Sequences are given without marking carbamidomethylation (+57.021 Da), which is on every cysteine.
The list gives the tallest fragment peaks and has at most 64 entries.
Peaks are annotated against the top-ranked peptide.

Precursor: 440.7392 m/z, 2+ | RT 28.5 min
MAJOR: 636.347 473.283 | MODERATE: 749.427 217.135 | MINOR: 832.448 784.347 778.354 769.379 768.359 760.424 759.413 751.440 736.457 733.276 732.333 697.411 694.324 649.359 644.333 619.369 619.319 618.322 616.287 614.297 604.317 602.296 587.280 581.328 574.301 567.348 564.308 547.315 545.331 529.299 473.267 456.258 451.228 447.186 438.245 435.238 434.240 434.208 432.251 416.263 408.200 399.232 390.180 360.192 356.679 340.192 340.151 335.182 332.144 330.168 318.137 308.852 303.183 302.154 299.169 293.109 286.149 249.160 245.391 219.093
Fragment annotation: 303.18 y3 +GAR | 416.26 y4 +L | 473.28 y5 +G | 636.35 y6 +Y | 749.43 y7 +I | 408.20 b3 +MIY | 286.15 y3-17 | 399.23 y4-17 | 456.26 y5-17 | 619.32 y6-17 | 390.18 b3-18 | 217.14 a2 | 299.17 internal-GLGA
Putative peptide: MIYGLGAR 99%
Calculated mass: 879.4637 Da
Mass error: +0.2 ppm
Matched intensity: 67%
Cleavages seen: 5 of 7
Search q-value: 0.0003
Protein match: DNA ligase (ligA, B8H5Y7)
Stretches of unproven order: G6-R8

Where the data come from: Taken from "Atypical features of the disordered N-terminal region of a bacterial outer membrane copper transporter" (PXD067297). Source organism: Caulobacter vibrioides NA1000. Recorded for this sample: strain: NA1000; medium: PYE. Protease used: trypsin. Acquisition was done on timsTOF Pro.